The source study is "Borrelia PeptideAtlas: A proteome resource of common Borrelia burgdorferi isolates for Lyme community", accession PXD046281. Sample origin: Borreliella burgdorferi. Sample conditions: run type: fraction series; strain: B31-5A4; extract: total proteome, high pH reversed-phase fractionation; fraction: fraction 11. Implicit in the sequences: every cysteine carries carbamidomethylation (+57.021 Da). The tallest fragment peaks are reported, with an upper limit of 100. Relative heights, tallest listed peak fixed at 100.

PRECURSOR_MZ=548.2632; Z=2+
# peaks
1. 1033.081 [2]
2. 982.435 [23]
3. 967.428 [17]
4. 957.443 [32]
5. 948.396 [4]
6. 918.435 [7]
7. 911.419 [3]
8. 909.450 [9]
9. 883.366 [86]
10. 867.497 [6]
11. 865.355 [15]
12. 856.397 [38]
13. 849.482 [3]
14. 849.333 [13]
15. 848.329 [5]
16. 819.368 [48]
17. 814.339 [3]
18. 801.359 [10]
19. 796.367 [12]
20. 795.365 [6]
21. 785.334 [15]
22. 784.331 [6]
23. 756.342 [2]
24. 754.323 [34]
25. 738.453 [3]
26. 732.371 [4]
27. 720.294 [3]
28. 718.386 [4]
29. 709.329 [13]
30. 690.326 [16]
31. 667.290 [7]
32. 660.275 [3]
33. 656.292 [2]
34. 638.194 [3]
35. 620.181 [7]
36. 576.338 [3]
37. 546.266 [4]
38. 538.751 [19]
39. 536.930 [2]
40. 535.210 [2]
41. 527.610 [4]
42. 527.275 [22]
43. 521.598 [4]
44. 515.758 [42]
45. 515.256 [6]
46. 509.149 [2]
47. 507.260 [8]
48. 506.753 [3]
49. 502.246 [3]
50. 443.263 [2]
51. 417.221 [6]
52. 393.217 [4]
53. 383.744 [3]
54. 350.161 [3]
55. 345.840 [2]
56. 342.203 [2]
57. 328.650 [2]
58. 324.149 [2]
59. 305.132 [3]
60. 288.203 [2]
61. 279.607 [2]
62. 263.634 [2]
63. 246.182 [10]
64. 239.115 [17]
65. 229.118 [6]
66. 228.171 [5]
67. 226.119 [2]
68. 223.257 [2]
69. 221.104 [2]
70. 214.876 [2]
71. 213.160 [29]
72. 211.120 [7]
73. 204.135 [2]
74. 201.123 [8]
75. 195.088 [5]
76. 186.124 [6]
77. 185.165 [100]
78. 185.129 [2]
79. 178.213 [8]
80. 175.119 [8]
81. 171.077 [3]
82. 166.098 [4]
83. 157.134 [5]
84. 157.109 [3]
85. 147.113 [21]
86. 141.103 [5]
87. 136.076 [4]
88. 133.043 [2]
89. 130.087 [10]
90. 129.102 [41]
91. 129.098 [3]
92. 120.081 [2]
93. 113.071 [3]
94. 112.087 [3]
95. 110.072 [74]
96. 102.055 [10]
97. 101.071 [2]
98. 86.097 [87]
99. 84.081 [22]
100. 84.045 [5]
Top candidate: IVESCNM(+15.99)VK
Reliability: high
Chemical formula: C44H78N12O16S2; Intensity explained: 52%; Bond coverage: 8 of 8; Neutral mass: 1094.512 Da
Peak identities: 84.05 immonium E-H2O; 84.08 immonium K-NH3; 86.10 immonium L/I; 102.06 immonium E; 129.10 y1-H2O; 130.09 y1-NH3; 133.04 immonium C(cam); 147.11 y1; 185.17 a2; 213.16 b2; 228.17 y2-H2O; 246.18 y2; 342.20 b3; 393.22 y3; 443.26 y4-CH4SO; 507.26 y4; 509.15 int. SCNM(+15.99); 667.29 y5; 690.33 y6-CH4SO; 754.32 y6; 819.37 y7-CH4SO; 865.36 y7-H2O; 883.37 y7; 918.44 y8-CH4SO; 982.44 y8